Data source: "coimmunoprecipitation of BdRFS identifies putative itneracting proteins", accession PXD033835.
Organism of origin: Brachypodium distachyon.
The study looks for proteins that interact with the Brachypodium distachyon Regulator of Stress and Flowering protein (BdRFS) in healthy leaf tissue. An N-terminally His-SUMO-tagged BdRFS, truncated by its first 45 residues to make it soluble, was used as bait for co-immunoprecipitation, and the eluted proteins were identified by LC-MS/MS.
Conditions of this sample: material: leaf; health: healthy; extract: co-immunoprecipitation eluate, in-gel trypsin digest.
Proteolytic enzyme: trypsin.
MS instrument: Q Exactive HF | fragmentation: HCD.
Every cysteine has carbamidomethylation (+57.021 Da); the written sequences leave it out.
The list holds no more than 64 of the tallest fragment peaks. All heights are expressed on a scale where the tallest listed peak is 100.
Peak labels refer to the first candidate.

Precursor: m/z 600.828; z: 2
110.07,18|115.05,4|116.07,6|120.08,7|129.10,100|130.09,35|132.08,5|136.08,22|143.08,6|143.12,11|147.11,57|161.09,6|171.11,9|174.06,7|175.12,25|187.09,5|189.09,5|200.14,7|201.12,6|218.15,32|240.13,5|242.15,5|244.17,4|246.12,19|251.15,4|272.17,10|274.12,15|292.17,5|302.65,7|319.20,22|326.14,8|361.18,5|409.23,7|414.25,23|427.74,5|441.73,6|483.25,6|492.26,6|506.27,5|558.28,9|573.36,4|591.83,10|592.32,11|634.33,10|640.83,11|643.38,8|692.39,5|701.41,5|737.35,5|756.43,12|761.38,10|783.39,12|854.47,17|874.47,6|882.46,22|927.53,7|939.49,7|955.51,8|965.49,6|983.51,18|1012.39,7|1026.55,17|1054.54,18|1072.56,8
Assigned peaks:
| m/z | ion |
|---|---|
| 147.11 | y1 +K |
| 218.15 | y2 +A |
| 319.20 | y3 +T |
| 643.38 | y7 |
| 927.53 | y9 +QR |
| 274.12 | b2 +SW |
| 558.28 | b4 +QR |
| 783.39 | b7 +PAG |
| 882.46 | b8 +V |
| 441.73 | b8^2+ |
| 983.51 | b9 +T |
| 492.26 | b9^2+ |
| 1054.54 | b10 +A |
| 129.10 | y1-H2O |
| 130.09 | y1-NH3 |
| 200.14 | y2-H2O |
| 201.12 | y2-NH3 |
| 965.49 | b9-H2O |
| 483.25 | b9-H2O^2+ |
| 246.12 | a2 |
| 854.47 | a8 |
| 955.51 | a9 |
| 1026.55 | a10 |
| 591.83 | precursor-H2O^2+ |
| 592.32 | precursor-NH3^2+ |
Peptide call: SWQRPAGVTAK
Probability: 99%
Chemical formula: C53H85N17O15
Matched intensity: 60%
Organism: Brachypodium distachyon
Stretches of unproven order: S1-W2, Q3-R4, P5-G7